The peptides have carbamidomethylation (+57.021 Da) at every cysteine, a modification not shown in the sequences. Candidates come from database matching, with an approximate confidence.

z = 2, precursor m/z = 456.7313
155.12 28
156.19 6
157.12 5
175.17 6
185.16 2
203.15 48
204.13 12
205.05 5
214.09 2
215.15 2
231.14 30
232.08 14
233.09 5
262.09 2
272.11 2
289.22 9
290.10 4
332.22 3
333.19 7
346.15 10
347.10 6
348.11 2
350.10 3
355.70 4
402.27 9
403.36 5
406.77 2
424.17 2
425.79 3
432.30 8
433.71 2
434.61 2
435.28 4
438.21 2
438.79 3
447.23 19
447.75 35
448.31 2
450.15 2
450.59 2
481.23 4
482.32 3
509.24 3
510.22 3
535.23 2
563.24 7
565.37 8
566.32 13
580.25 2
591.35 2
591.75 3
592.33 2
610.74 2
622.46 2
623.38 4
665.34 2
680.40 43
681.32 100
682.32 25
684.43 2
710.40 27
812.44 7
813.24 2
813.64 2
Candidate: TTFMVASR
Posterior probability: 0.99
Calculated monoisotopic mass: 911.4535 Da | Mass error: -6.0 ppm | Explained intensity: 24% | Bond coverage: 4 of 7 | Protein: Alpha-glucosidase (AB1Y20_009130, A0AB34K0R0) | Organism: Prymnesium parvum | Precursor neutral mass: 911.448 Da | Order not fixed by the main ion series: F3-M4, S7-R8
Fragment ions:
155.12 28 n/a
156.19 6 n/a
157.12 5 n/a
175.17 6 n/a
185.16 2 b2-18
203.15 48 b2
204.13 12 n/a
205.05 5 n/a
214.09 2 n/a
215.15 2 n/a
231.14 30 n/a
232.08 14 n/a
233.09 5 n/a
262.09 2 y2
272.11 2 n/a
289.22 9 n/a
290.10 4 n/a
332.22 3 b3-18
333.19 7 y3
346.15 10 n/a
347.10 6 n/a
348.11 2 n/a
350.10 3 n/a
355.70 4 y6(2+)
402.27 9 n/a
403.36 5 n/a
406.77 2 n/a
424.17 2 n/a
425.79 3 n/a
432.30 8 y4
433.71 2 n/a
434.61 2 n/a
435.28 4 n/a
438.21 2 n/a
438.79 3 n/a
447.23 19 n/a
447.75 35 precursor-18(2+)
448.31 2 n/a
450.15 2 n/a
450.59 2 n/a
481.23 4 b4
482.32 3 n/a
509.24 3 n/a
510.22 3 n/a
535.23 2 n/a
563.24 7 n/a
565.37 8 n/a
566.32 13 n/a
580.25 2 n/a
591.35 2 n/a
591.75 3 n/a
592.33 2 n/a
610.74 2 n/a
622.46 2 n/a
623.38 4 a6
665.34 2 n/a
680.40 43 n/a
681.32 100 n/a
682.32 25 n/a
684.43 2 n/a
710.40 27 y6
812.44 7 n/a
813.24 2 n/a
813.64 2 n/a

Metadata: The material is from Prymnesium parvum. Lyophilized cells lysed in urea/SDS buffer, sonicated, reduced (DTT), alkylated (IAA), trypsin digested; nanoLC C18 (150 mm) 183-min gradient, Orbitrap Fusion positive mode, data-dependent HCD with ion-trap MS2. Sample details: strain: 12B1; material: lyophilized cell pellet; extract: tryptic peptides (urea/SDS lysate). Proteins were cut into peptides with trypsin. Fragment spectra were generated by CID and measured on Orbitrap Fusion. The fragment scans are low resolution (about ±0.5 m/z).